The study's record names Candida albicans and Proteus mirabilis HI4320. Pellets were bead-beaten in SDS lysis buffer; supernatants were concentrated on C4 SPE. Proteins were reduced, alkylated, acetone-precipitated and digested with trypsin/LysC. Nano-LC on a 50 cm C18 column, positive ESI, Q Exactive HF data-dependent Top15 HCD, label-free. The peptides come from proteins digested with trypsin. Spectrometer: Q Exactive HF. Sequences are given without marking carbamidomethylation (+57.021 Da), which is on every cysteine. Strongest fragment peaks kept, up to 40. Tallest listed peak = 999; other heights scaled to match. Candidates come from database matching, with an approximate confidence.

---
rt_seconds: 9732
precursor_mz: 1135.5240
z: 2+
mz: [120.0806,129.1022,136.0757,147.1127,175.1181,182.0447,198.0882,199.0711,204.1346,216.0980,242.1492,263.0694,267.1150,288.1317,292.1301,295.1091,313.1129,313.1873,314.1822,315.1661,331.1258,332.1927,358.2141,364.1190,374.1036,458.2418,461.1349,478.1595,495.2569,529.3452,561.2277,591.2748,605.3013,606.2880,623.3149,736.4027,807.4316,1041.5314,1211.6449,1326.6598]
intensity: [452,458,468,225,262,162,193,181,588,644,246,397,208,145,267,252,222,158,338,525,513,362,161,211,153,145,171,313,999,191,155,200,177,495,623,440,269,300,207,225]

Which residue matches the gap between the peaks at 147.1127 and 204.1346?
The separation is 57.0219, consistent with glycine (G) at residue mass 57.0215.

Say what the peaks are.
{"147.1127": "y(1) +K", "204.1346": "y(2) +G", "332.1927": "y(3) +Q", "495.2569": "y(4) +Y", "623.3149": "y(5) +Q", "736.4027": "y(6) +L", "807.4316": "y(7) +A", "1041.5314": "y(9) +SF", "1211.6449": "y(11) +GL", "1326.6598": "y(12) +D", "216.0980": "b(2) +NT", "331.1258": "b(3) +D", "478.1595": "b(4) +M[+15.9949]", "129.1022": "y(1)-H2O", "314.1822": "y(3)-H2O", "315.1661": "y(3)-NH3", "606.2880": "y(5)-NH3", "198.0882": "b(2)-H2O", "199.0711": "b(2)-NH3", "313.1129": "b(3)-H2O", "461.1349": "b(4)-NH3", "561.2277": "b(5)-CH4SO", "242.1492": "internal LQ", "263.0694": "internal DM[+15.9949]", "267.1150": "internal M[+15.9949]F-CO", "292.1301": "internal QY", "295.1091": "internal M[+15.9949]F", "313.1873": "internal ALQ", "364.1190": "internal TDM[+15.9949]", "120.0806": "imm. F", "136.0757": "imm. Y"}

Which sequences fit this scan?
- NTDM[+15.9949]FGYVDGLSFALQYQGK (confidence 99%)